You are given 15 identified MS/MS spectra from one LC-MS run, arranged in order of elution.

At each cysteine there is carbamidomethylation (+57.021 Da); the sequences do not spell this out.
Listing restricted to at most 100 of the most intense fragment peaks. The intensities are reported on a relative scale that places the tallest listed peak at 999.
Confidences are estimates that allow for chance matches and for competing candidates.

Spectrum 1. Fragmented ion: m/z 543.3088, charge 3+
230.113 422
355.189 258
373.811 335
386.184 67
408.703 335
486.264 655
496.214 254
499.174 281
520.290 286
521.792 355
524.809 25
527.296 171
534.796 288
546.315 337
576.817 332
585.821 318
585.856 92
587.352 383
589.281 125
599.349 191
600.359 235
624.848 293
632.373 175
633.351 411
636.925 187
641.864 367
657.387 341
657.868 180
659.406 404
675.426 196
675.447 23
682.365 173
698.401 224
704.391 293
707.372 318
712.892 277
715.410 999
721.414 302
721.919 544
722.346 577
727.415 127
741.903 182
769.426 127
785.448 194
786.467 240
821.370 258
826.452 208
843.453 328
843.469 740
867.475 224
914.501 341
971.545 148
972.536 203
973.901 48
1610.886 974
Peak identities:
m/z 587.35: y5+
m/z 715.41: y6+
m/z 843.47: y7+
m/z 971.55: y8+
m/z 486.26: y8++
m/z 721.41: y12++
m/z 657.39: b6+
m/z 785.45: b7+
m/z 641.86: b11++
m/z 826.45: y7-NH3+
m/z 712.89: y12-NH3++
m/z 633.35: b11-NH3++
Match: SVKTQIQQQQLQAK
Est. probability: 90%
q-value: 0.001; Species: Chlamydomonas reinhardtii

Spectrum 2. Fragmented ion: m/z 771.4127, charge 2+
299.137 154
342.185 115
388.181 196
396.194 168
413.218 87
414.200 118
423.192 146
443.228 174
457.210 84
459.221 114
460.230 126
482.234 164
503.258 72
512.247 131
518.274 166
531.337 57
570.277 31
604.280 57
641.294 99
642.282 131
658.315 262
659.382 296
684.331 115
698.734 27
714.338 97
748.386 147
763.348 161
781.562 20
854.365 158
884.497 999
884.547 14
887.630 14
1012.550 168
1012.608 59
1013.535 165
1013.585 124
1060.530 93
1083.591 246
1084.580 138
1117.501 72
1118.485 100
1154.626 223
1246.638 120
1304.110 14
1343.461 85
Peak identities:
m/z 659.38: y6+
m/z 884.50: y8+
m/z 1012.55: y9+
m/z 1083.59: y10+
m/z 1154.63: y11+
m/z 388.18: b5+
m/z 459.22: b6+
m/z 658.32: b8+
m/z 299.14: b4-H2O+
m/z 512.25: b7-H2O+
m/z 641.29: b8-NH3+
m/z 482.23: int. QPQQ
Match: SAASAAAQPQQLATAR
Est. probability: 90%
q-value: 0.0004; Species: Chlamydomonas reinhardtii

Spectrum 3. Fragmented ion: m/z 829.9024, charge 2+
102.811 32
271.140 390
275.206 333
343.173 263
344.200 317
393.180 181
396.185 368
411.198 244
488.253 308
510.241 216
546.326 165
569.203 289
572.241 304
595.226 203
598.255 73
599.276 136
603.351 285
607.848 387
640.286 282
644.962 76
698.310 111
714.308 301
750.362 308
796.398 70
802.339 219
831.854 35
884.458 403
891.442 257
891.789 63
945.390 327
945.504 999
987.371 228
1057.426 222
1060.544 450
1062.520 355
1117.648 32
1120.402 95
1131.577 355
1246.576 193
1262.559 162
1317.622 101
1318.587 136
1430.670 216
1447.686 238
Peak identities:
m/z 546.33: y6+
m/z 603.35: y7+
m/z 945.50: y11+
m/z 1060.54: y12+
m/z 1131.58: y13+
m/z 1246.58: y14+
m/z 1317.62: y15+
m/z 599.28: b7+
m/z 714.31: b8+
m/z 750.36: y17-NH3++
m/z 396.19: b5-NH3+
m/z 271.14: int. AAQ
Match: AAAQADADGGDIGGGATIK
Est. probability: 90%
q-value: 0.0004; Species: Chlamydomonas reinhardtii

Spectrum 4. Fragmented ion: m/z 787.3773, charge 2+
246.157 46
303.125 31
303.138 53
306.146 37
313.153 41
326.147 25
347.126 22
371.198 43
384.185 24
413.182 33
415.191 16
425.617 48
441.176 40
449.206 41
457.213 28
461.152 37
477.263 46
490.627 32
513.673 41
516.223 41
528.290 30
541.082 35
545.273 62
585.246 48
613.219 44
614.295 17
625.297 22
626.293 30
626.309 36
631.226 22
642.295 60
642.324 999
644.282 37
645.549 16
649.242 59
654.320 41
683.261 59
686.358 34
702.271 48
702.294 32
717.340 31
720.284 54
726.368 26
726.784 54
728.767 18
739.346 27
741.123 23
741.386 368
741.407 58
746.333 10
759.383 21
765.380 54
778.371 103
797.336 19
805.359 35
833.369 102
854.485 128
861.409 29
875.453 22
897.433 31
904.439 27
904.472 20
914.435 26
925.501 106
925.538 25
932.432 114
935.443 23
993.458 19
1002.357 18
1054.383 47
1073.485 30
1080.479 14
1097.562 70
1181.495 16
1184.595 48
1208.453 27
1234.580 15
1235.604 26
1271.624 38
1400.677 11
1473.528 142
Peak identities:
m/z 545.27: y5+
m/z 642.32: y6+
m/z 741.39: y7+
m/z 854.49: y8+
m/z 925.50: y9+
m/z 1097.56: y11+
m/z 1184.60: y12+
m/z 1271.62: y13+
m/z 303.13: b4+
m/z 649.24: b8+
m/z 720.28: b9+
m/z 833.37: b10+
m/z 932.43: b11+
m/z 384.19: y3-NH3+
m/z 625.30: y6-NH3+
m/z 631.23: b8-H2O+
m/z 702.27: b9-H2O+
m/z 914.44: b11-H2O+
m/z 904.44: a11+
m/z 778.37: precursor-H2O++
Match: SSGASSGDALVPSGPER
Est. probability: 99%
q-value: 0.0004; Species: Chlamydomonas reinhardtii

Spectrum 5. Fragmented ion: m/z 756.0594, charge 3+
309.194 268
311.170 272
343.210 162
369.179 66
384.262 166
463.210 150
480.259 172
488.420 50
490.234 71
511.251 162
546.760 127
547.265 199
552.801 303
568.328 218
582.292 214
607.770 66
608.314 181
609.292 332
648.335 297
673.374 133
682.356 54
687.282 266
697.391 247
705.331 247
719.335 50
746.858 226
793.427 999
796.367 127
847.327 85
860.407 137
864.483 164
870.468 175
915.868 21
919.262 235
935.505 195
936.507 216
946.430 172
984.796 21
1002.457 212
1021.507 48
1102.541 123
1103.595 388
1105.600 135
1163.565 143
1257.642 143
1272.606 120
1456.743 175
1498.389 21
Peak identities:
m/z 343.21: y3+
m/z 568.33: y6+
m/z 793.43: y8+
m/z 864.48: y9+
m/z 935.51: y10+
m/z 1103.60: y12+
m/z 311.17: b4+
m/z 511.25: b6+
m/z 582.29: b7+
m/z 1021.51: b12+
m/z 1163.57: b14+
m/z 480.26: y5-NH3+
m/z 369.18: int. AAPE
m/z 936.51: y10+ isotope
Match: AAAPEAAAAAPEAAPAAAPQAPGAPR
Est. probability: 90%
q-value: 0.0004; Species: Chlamydomonas reinhardtii

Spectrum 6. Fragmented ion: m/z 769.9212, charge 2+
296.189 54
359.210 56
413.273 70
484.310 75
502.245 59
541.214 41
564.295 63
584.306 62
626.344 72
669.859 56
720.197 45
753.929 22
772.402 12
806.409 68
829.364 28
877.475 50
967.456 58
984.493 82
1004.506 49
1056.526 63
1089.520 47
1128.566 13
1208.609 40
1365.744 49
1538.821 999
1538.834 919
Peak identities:
m/z 359.21: y3+
m/z 772.40: y7+
m/z 984.49: y9+
m/z 669.86: y13++
m/z 413.27: b4+
m/z 484.31: b5+
m/z 626.34: y6-NH3+
m/z 967.46: y9-NH3+
m/z 1208.61: y12-NH3+
m/z 1538.82: precursor+
Match: SLLVAAPDEAGRPSR
Est. probability: 90%
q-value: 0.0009; Species: Chlamydomonas reinhardtii

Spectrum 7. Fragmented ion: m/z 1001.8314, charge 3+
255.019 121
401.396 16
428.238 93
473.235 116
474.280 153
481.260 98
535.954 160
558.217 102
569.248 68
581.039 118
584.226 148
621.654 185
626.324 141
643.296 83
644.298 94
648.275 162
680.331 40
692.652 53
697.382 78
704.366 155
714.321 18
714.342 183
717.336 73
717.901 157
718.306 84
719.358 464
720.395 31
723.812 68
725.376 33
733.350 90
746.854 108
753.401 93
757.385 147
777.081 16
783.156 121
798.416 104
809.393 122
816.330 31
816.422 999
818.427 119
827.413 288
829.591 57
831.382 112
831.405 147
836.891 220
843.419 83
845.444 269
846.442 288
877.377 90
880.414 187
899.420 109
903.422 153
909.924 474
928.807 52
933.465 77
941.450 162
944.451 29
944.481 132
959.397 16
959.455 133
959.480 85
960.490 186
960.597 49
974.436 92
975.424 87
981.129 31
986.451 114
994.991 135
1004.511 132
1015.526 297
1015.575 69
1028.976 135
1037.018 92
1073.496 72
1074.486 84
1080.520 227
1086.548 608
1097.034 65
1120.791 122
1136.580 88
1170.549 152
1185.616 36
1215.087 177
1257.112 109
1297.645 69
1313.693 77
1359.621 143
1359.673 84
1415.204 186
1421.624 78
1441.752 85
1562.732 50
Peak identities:
m/z 719.36: y7+
m/z 816.42: y8+
m/z 944.48: y9+
m/z 1015.53: y10+
m/z 1086.55: y11+
m/z 1185.62: y12+
m/z 1313.69: y13+
m/z 1441.75: y14+
m/z 1136.58: y23++
m/z 473.24: b5+
m/z 845.44: b9+
m/z 1562.73: b17+
m/z 798.42: y8-H2O+
m/z 1257.11: y26-H2O++
m/z 643.30: b7-H2O+
m/z 644.30: b7-NH3+
m/z 714.34: b8-H2O+
m/z 827.41: b9-H2O+
m/z 846.44: b9+ isotope
Match: ASVNTSTAISSSQDAAAQQVAAQPSSAEVAR
Est. probability: 90%
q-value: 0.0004; Species: Chlamydomonas reinhardtii

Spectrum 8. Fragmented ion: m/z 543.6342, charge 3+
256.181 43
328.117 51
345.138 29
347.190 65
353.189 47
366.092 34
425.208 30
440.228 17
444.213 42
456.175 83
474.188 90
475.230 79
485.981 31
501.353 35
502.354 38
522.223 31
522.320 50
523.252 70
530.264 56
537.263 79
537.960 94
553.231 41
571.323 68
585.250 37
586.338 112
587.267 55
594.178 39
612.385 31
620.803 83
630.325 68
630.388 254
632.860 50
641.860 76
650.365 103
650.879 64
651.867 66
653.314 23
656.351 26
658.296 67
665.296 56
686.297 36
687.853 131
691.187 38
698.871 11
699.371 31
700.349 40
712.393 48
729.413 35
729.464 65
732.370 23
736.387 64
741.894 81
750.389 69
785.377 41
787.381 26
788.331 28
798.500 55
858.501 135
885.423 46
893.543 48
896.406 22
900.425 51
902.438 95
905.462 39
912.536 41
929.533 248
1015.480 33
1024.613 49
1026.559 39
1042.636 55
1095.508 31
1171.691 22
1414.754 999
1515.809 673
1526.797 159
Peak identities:
m/z 501.35: y4+
m/z 630.39: y5+
m/z 729.46: y6+
m/z 858.50: y7+
m/z 929.53: y8+
m/z 1042.64: y9+
m/z 1171.69: y10+
m/z 586.34: y10++
m/z 650.37: y11++
m/z 1414.75: y12+
m/z 1515.81: y13+
m/z 587.27: b5+
m/z 700.35: b6+
m/z 900.43: b8+
m/z 741.89: b13++
m/z 612.39: y5-H2O+
m/z 1024.61: y9-H2O+
m/z 641.86: y11-NH3++
m/z 698.87: y12-H2O++
m/z 699.37: y12-NH3++
m/z 537.96: precursor-NH3+++
m/z 345.14: int. TDQ
Match: LTDQELAEVEVVRK
Est. probability: 99%
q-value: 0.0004; Species: Chlamydomonas reinhardtii

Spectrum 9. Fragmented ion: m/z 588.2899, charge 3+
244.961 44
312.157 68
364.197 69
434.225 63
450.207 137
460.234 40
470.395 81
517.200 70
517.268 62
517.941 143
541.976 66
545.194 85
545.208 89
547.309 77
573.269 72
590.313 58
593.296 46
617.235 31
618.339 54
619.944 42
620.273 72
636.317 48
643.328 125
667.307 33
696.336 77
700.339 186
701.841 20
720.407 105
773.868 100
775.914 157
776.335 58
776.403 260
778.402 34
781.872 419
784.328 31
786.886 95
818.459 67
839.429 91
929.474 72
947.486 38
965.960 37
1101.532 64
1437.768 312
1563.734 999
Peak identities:
m/z 434.23: y4+
m/z 547.31: y5+
m/z 618.34: y6+
m/z 818.46: y8+
m/z 700.34: y13++
m/z 781.87: y14++
m/z 573.27: b10++
Match: SLYDEHAEVTALTADK
Est. probability: 90%
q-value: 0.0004; Species: Chlamydomonas reinhardtii

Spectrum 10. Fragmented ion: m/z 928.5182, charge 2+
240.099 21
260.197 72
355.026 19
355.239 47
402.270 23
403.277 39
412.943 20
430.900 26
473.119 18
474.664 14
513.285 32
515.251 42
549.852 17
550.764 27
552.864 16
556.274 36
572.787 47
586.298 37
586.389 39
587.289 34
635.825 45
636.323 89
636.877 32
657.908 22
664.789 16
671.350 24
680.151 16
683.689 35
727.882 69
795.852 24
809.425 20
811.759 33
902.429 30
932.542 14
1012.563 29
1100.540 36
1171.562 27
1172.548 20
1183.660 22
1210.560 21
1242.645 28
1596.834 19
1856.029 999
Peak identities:
m/z 260.20: y2+
m/z 402.27: y4+
m/z 586.39: y6+
m/z 515.25: b9++
m/z 1100.54: b10+
m/z 550.76: b10++
m/z 1171.56: b11+
m/z 586.30: b11++
m/z 635.83: b12++
m/z 727.88: b14++
m/z 1596.83: b16+
m/z 1856.03: precursor+
Match: TAEQVRSEQAAVLAAAIK
Est. probability: 90%
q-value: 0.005; Species: Chlamydomonas reinhardtii

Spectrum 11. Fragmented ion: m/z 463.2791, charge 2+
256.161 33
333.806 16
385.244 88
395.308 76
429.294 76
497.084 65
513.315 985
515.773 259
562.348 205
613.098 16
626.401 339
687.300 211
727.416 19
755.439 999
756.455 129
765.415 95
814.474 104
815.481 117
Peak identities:
m/z 513.32: y4+
m/z 626.40: y5+
m/z 755.44: y6+
Match: GLELLQPR
Est. probability: 90%
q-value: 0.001; Species: Chlamydomonas reinhardtii

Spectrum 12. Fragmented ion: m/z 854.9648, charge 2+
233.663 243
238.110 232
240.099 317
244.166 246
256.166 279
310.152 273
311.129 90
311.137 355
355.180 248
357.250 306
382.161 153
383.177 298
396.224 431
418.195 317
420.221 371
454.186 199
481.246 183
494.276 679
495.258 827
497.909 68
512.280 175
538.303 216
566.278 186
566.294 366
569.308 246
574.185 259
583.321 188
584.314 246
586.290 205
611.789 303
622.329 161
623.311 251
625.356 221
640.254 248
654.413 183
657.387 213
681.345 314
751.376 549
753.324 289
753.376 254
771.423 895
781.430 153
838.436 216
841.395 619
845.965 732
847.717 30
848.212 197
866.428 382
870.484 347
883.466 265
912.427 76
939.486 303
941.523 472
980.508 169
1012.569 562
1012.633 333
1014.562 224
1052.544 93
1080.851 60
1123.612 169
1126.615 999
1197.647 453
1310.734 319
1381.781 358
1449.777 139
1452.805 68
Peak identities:
m/z 244.17: y2+
m/z 357.25: y3+
m/z 771.42: y7+
m/z 941.52: y9+
m/z 1012.57: y10+
m/z 1126.62: y11+
m/z 1197.65: y12+
m/z 1310.73: y13+
m/z 1381.78: y14+
m/z 1452.81: y15+
m/z 512.28: b5+
m/z 583.32: b6+
m/z 240.10: b2-NH3+
m/z 310.15: b3-H2O+
m/z 311.14: b3-NH3+
m/z 494.28: b5-H2O+
m/z 495.26: b5-NH3+
m/z 566.29: b6-NH3+
m/z 751.38: b8-NH3+
m/z 845.97: precursor-H2O++
m/z 256.17: int. AAL
Match: QQAALANAAVDDALLPK
Est. probability: 99%
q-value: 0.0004; Species: Chlamydomonas reinhardtii

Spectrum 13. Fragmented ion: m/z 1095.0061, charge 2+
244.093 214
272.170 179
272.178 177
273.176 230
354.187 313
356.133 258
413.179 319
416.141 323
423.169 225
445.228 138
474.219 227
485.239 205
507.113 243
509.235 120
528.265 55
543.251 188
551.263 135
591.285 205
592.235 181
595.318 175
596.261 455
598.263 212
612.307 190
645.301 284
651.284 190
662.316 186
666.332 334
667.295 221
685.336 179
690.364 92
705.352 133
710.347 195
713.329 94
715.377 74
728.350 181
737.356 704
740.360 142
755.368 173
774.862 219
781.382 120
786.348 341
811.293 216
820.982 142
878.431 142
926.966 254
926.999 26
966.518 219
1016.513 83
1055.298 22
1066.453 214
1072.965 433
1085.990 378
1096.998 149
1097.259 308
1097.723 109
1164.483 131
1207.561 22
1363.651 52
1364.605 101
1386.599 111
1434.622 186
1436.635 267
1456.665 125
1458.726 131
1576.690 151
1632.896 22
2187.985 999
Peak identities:
m/z 272.17: y2+
m/z 591.29: y5+
m/z 662.32: y6+
m/z 1434.62: y13+
m/z 1576.69: y15+
m/z 485.24: b4+
m/z 755.37: b7+
m/z 645.30: y6-NH3+
m/z 596.26: b5-NH3+
m/z 667.30: b6-NH3+
m/z 737.36: b7-H2O+
m/z 1085.99: precursor-H2O++
Match: QLQDQAAAWDEEAAAFGDPR
Est. probability: 90%
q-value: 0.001; Species: Chlamydomonas reinhardtii

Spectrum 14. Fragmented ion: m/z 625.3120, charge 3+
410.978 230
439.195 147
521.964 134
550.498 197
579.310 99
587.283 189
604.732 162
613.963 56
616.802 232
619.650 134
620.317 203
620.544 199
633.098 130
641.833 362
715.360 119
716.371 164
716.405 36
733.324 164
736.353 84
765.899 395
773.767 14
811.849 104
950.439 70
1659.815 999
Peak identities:
m/z 579.31: y5+
m/z 641.83: y11++
m/z 715.36: y12++
m/z 765.90: y13++
m/z 1659.82: y14+
m/z 950.44: b8+
Match: DVETFAMRFPTIGFDK
Est. probability: 90%
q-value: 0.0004; Species: Chlamydomonas reinhardtii

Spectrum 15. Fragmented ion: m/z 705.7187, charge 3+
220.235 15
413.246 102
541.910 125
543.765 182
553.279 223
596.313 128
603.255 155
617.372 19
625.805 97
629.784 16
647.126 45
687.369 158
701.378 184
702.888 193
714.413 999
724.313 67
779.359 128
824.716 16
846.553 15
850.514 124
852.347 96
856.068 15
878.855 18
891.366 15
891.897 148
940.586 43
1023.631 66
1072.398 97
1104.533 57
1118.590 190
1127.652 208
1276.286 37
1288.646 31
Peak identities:
m/z 617.37: y5+
m/z 714.41: y6+
m/z 940.59: y8+
m/z 1104.53: b10+
m/z 1288.65: b12+
m/z 701.38: b13++
m/z 543.77: b10-H2O++
Match: LGHNDEPLLDALLPLVTER
Est. probability: 90%
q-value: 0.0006; Species: Chlamydomonas reinhardtii

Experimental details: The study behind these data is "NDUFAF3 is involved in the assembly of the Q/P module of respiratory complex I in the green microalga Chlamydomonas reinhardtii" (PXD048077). The sample was taken from Chlamydomonas reinhardtii. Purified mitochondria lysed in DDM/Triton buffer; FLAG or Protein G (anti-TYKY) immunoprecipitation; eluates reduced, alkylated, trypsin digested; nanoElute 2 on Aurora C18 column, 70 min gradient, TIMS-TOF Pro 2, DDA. Digestion enzyme: trypsin. Recorded on Q Exactive.